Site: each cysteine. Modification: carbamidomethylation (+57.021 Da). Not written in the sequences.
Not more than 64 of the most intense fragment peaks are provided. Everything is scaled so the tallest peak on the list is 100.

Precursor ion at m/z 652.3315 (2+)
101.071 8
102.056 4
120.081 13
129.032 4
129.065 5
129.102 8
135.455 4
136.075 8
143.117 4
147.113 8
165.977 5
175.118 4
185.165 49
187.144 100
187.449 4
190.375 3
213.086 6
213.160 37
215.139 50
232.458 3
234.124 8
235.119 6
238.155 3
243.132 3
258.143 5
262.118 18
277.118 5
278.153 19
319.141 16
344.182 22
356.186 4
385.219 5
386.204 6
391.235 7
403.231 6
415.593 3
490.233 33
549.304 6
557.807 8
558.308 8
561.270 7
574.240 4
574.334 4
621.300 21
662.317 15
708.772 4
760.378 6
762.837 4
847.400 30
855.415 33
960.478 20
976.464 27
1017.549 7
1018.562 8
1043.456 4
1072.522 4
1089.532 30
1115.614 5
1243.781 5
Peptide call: TIEIGQTAPDMK - 0.99
Modified residues: none; Formula: C55H94N14O20S; Mass error: -0.4 ppm; Matched intensity: 48%; Bond coverage: 8 of 11; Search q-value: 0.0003; Organism: Bacillus amyloliquefaciens
Ions assigned:
187.144,a2
215.139,b2
490.233,y4
1089.532,y10
847.400,y8
344.182,b3
960.478,y9
278.153,y2
662.317,y6
129.102,y1-H2O
147.113,y1
101.071,Q immonium
561.270,y5
213.086,internal-PD
102.056,E immonium
243.132,internal-IE

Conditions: The sample under study is from Bacillus amyloliquefaciens. The sample: strain: Ba168 (CGMCC 6462); material: culture supernatant proteins; medium: inorganic nitrogen medium (glucose, ammonium sulfate); time: 72 h; extract: ammonium sulfate precipitate, tryptic digest. Digestion protease: trypsin. Mass spectrometer: Q Exactive.